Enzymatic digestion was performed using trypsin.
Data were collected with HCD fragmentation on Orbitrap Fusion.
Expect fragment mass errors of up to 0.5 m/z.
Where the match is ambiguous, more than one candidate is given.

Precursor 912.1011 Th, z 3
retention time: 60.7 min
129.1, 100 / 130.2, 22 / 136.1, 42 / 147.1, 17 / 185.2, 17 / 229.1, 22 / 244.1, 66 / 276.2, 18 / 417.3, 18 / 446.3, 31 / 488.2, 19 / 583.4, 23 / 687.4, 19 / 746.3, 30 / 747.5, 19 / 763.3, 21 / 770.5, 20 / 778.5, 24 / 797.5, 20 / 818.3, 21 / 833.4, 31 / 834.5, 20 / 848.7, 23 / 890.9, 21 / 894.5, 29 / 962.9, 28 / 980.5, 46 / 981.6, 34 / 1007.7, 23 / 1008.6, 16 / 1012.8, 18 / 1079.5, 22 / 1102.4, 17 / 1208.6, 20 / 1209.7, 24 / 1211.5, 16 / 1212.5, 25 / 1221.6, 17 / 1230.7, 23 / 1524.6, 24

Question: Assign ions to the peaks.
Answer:
- y1+ +K, 147.1
- y4+ +EGL, 446.3
- y5+ +H, 583.4
- y6+ +Y, 746.3
- y7+ +S, 833.4
- y7++, 417.3
- y8+ +F, 980.5
- y9+ +V, 1079.5
- y10+ +E, 1208.6
- y17++, 1007.7
- b2+ +FK, 276.2
- b10+, 1211.5
- b20++, 1209.7
- y1-H2O+, 129.1
- Y immonium, 136.1
- y6+ 13C, 747.5
- y7+ 13C, 834.5

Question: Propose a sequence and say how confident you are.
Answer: FKPAYNPYTEPSMEVFSYHEGLK (0.99)

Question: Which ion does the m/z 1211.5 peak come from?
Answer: m/z 1211.5 represents b10+, namely the first 10 residues (FKPAYNPYTE), charge 1+.

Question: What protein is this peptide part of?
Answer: Phenylalanine--tRNA ligase alpha subunit A (farsa-a, Q6AZG6), residues 406 to 428 (not unique: other genes encoding it, 1).